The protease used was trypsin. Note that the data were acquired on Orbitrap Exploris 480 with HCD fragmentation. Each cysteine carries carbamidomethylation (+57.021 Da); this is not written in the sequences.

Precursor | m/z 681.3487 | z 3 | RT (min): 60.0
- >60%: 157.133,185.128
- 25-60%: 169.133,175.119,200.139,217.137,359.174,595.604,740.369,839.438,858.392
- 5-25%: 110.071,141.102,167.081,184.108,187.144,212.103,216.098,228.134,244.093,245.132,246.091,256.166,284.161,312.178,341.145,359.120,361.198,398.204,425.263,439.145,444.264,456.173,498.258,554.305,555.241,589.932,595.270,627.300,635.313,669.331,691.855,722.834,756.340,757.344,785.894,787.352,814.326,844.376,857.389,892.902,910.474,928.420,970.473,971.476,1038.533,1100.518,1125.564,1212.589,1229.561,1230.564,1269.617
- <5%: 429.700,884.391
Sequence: LMNISTIGSSQAVADELHR
ID confidence: 99%
Next best: -
Theoretical neutral mass: 2041.0262 Da
Mass error: -1.0 ppm
Explained intensity: 31%
Bonds covered: 16 of 18
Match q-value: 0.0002
Precursor neutral mass: 2041.024 Da
Peak assignments: 110.071 = immonium H | 175.119 = y1 | 217.137 = a2 | 245.132 = b2 | 312.178 = y2 | 359.174 = b3 | 425.263 = y3 | 554.305 = y4 | 635.313 = y12++ | 669.331 = y5 | 691.855 = y13++ | 740.369 = y6 | 785.894 = y15++ | 839.438 = y7 | 910.474 = y8 | 1038.533 = y9 | 1125.564 = y10 | 1212.589 = y11 | 1269.617 = y12
Likely interfering peptide: ALAPNEDVEELTEEHWR [z=3] - 185.128 = b2 | 256.166 = b3 | 361.198 = y2 | 498.258 = y3 | 627.300 = y4 | 756.340 = y5 | 857.389 = y6 | 970.473 = y7